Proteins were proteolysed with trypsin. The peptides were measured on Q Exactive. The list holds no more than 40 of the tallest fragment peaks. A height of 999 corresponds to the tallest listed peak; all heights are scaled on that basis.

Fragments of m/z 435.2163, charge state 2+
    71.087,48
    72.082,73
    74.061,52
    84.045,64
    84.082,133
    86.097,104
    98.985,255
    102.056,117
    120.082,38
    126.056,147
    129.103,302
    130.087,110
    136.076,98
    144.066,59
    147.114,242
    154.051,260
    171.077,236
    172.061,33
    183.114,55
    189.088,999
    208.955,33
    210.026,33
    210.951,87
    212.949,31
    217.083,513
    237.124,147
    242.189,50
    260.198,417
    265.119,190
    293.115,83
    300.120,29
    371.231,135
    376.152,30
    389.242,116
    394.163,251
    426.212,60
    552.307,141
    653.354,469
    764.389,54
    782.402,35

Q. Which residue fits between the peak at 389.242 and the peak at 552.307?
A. The match is tyrosine (Y): gap 163.065, residue mass 163.063.

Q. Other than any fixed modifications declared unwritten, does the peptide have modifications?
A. Nope.

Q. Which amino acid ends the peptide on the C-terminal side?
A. K, that is, lysine.

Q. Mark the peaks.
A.
147.114  y1
260.198  y2
389.242  y3
552.307  y4
653.354  y5
782.402  y6
217.083  b2
129.103  y1-H2O
130.087  y1-NH3
242.189  y2-H2O
371.231  y3-H2O
764.389  y6-H2O
300.120  b3-H2O
189.088  a2
426.212  precursor-H2O^2
237.124  int. TY-CO
265.119  int. TY
293.115  int. YE
376.152  int. ETY-H2O
394.163  int. ETY
74.061  T immonium
84.045  E-H2O immonium
84.082  K-NH3 immonium
86.097  L/I immonium
102.056  E immonium
136.076  Y immonium

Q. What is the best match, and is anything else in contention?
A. SETYELK
Reliability: 99%